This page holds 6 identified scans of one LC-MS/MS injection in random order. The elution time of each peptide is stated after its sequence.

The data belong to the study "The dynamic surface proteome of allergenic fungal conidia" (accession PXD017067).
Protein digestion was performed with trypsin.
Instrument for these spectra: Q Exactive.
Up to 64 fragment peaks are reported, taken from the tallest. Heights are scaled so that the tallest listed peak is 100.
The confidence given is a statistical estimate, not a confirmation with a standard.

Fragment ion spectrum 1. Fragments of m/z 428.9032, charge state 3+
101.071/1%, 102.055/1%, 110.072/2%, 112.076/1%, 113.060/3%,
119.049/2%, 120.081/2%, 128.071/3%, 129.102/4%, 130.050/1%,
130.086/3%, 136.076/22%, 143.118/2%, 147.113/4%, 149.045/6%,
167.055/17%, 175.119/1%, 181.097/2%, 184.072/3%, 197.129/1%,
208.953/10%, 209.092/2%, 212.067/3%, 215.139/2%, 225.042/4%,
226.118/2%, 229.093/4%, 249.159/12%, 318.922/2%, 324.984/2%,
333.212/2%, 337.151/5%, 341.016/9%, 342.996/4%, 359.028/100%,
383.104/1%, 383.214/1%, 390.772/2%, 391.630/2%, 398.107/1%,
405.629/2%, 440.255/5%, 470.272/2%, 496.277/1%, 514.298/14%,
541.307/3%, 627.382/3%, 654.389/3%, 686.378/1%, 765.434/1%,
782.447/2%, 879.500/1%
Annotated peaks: 147.113: y1 +K; 333.212: y3 +SV; 470.272: y4 +H; 541.307: y5 +A; 654.389: y6 +L; 782.447: y7 +Q; 879.500: y8 +P; 440.255: y8 2+; 129.102: y1-H2O; 130.086: y1-NH3; 383.214: y7-NH3 2+; 249.159: a2; 101.071: Q immonium; 102.055: E immonium; 110.072: H immonium; 136.076: Y immonium
Plausible peptides:
1) YIEPQLAHSVK | 0.99
Eluted at 16.2 min

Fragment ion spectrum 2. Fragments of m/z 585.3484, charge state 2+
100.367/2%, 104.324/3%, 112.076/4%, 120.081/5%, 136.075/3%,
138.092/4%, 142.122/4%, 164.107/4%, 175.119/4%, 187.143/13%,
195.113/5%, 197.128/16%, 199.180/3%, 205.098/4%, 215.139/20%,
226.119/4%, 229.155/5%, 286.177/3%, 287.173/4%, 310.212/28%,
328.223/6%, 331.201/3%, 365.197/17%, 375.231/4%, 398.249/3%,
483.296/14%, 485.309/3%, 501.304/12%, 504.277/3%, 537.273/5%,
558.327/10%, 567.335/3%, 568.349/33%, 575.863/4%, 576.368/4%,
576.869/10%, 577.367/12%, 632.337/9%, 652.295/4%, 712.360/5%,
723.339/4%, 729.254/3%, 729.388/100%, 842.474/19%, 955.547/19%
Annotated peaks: 175.119: y1 +R; 375.231: y3 +SI; 504.277: y4 +E; 632.337: y5 +Q; 729.388: y6 +P; 365.197: y6 2+; 842.474: y7 +L; 955.547: y8 +I; 215.139: b2 +LT; 328.223: b3 +I; 712.360: y6-NH3; 197.128: b2-H2O; 310.212: b3-H2O; 187.143: a2; 226.119: int PQ
Plausible peptides:
1) LTILPQESIR | 0.99
Eluted at 44.6 min

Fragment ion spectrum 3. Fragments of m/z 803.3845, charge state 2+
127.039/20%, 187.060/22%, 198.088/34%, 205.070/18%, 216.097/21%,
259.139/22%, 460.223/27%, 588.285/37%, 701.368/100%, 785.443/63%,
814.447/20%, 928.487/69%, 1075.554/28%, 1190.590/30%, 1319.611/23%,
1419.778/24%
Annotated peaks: 460.223: y4; 588.285: y5 +Q; 701.368: y6 +L; 814.447: y7 +I; 928.487: y8 +N; 1075.554: y9 +F; 1190.590: y10 +D; 1319.611: y11 +E; 216.097: b3 +ASG; 198.088: b3-H2O
Plausible peptides:
1) ASGAEDFNILQNNGR | 0.99
Eluted at 39.5 min

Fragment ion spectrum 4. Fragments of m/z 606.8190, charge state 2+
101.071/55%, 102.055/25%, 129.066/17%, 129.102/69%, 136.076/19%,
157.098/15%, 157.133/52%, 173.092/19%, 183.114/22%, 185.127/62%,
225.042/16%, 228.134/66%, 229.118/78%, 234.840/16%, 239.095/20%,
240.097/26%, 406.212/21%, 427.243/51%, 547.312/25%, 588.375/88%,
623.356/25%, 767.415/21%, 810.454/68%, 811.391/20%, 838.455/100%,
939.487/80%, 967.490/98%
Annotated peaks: 157.098: b2 +GV; 427.243: b4 +NR; 623.356: b6 +PV; 767.415: b8 +SG; 838.455: b9 +A; 967.490: b10 +E; 228.134: y2-H2O; 229.118: y2-NH3; 129.102: a2; 810.454: a9; 101.071: Q immonium; 102.055: E immonium
Plausible peptides:
1) GVNRPVSGAEQV | 0.99
Eluted at 12.7 min

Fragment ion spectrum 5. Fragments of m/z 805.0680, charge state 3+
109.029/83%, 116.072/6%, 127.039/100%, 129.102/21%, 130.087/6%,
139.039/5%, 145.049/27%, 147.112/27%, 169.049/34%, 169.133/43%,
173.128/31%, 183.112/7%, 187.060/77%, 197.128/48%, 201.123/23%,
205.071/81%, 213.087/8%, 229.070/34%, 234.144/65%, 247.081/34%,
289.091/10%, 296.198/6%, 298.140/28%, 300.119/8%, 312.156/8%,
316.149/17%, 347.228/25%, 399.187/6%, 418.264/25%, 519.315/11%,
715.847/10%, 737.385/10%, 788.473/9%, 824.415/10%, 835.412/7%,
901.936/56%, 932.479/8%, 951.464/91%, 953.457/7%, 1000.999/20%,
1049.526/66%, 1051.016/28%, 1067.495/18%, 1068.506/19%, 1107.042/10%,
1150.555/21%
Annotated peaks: 147.112: y1 +K; 234.144: y2 +S; 347.228: y3 +L; 418.264: y4 +A; 519.315: y5 +T; 737.385: y7 +SM; 824.415: y8 +S; 953.457: y9 +E; 1067.495: y11 +GG; 901.936: y17 2+; 951.464: y18 2+ +V; 1000.999: y19 2+ +V; 1049.526: y20 2+ +P; 1107.042: y21 2+ +D; 1150.555: y22 2+ +S; 201.123: b2 +IS; 316.149: b3 +D; 129.102: y1-H2O; 130.087: y1-NH3; 183.112: b2-H2O; 298.140: b3-H2O; 173.128: a2; 169.133: int PV-CO; 197.128: int PV; 213.087: int DP; 296.198: int PVV; 300.119: int SDP; 312.156: int DPV; 399.187: int SDPV; 1068.506: y11 isotope
Plausible peptides:
1) ISDPVVSYRETVGGESSMTALSK | 0.99
Eluted at 52.0 min

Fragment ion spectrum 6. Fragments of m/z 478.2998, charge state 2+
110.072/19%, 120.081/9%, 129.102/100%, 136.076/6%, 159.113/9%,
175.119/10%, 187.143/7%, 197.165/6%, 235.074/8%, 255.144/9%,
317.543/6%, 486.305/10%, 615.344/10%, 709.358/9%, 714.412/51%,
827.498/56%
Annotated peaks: 175.119: y1 +R; 486.305: y4 +TLP; 615.344: y5 +E; 714.412: y6 +V; 827.498: y7 +L; 255.144: y2-NH3
Plausible peptides:
1) KLVETLPR | 0.99
Eluted at 13.9 min